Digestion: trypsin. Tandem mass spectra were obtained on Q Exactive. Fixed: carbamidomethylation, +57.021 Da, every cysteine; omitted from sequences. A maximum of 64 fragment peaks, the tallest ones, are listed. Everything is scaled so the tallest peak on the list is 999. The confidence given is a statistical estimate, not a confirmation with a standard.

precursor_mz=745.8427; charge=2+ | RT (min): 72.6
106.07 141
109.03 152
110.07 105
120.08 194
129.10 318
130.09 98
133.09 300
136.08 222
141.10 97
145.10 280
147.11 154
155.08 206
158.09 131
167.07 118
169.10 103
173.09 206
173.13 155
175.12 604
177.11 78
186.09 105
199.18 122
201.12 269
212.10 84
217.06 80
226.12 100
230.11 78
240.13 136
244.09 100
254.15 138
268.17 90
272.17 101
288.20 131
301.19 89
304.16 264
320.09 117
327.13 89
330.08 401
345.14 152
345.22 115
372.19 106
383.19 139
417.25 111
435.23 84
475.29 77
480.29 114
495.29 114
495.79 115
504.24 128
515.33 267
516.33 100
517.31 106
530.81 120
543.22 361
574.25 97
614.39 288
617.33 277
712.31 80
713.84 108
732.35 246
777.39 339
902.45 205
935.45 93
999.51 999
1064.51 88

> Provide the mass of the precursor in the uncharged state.
In daltons, 1489.671, from (m/z − 1.00728) × 2.

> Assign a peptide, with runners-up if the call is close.
- TAGDM[+15.9949]PGLDIAEER | very strong, 99%

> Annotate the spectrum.
| m/z | ion |
|---|---|
| 999.51 | y9 |
| 175.12 | y1 |
| 145.10 | a2 |
| 617.33 | y5 |
| 304.16 | y2 |
| 732.35 | y6 |
| 155.08 | b2-18 |
| 173.09 | b2 |
| 902.45 | y8 |
| 345.14 | b4 |
| 383.19 | int. PGLD |
| 158.09 | y1-17 |
| 504.24 | y4 |
| 320.09 | int. GDM[+15.9949] |
| 713.84 | prec-64^2 |
| 244.09 | int. AGD |
| 268.17 | int. PGL |
| 327.13 | b4-18 |
| 212.10 | b3-18 |
| 230.11 | b3 |

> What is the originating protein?
Transcriptional regulator, MarR family protein (MSMEG_6361, A0R5Y7), residues 9 to 22.